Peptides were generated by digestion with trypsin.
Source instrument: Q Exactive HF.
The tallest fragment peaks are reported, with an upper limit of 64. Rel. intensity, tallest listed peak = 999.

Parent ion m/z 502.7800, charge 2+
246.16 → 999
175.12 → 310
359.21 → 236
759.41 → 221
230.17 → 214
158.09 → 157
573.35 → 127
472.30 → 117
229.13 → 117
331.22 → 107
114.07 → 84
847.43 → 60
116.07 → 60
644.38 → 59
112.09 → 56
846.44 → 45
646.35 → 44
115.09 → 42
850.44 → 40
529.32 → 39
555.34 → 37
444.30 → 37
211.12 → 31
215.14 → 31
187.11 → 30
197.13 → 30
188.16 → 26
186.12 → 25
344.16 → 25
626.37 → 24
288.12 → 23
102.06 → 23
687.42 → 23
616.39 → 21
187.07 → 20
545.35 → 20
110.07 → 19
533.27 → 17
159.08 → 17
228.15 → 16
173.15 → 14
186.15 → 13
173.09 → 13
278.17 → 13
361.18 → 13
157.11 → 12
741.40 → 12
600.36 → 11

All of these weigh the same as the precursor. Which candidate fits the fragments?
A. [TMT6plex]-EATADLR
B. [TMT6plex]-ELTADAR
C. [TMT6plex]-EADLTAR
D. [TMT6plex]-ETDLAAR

[TMT6plex]-ELTADAR, labeled B. Matched b and y ions per candidate: 3 for A, 10 for B, 5 for C and 5 for D.

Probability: 0.90
Peak identities: 175.12: y1 | 246.16: y2 | 361.18: y3 | 533.27: y5 | 646.35: y6 | 359.21: b1 | 472.30: b2 | 573.35: b3 | 644.38: b4 | 759.41: b5 | 157.11: y1-H2O | 158.09: y1-NH3 | 228.15: y2-H2O | 229.13: y2-NH3 | 344.16: y3-NH3 | 555.34: b3-H2O | 626.37: b4-H2O | 741.40: b5-H2O | 331.22: a1 | 444.30: a2 | 545.35: a3 | 616.39: a4 | 159.08: int(AD-CO) | 173.09: int(TA) | 187.07: int(AD) | 197.13: int(LT-H2O) | 215.14: int(LT) | 288.12: int(TAD) | 102.06: imm. E | 112.09: imm. R-NH3 | 230.17: intact tag